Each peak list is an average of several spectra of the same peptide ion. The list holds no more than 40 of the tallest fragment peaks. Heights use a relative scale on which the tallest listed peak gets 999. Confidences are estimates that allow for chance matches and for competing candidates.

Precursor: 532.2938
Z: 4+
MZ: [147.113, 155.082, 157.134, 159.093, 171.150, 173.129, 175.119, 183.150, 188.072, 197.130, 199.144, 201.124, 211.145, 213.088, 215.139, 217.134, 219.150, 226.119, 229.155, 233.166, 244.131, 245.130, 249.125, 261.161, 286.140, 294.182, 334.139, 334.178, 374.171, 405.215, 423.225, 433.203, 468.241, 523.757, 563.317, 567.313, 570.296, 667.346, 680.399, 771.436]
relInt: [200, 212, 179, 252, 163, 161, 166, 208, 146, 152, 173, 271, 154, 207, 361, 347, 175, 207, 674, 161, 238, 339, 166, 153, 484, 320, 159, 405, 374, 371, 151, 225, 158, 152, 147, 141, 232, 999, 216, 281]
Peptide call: ADKKLVVATDTAFVPFEFK [fairly confident]
Calculated mass: 2125.1459 Da; Matched intensity: 31%; Bond coverage: 5 of 18; Protein's organism: Escherichia coli
Fragment assignments: {"147.113": "y1", "294.182": "y2", "334.178": "y5²⁺", "374.171": "internal PFE", "405.215": "y3-H2O", "423.225": "y3", "563.317": "b11-NH3²⁺", "570.296": "y4", "667.346": "y5"}

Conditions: The sample analysed here came from Escherichia coli. The spectra were recorded with HCD fragmentation.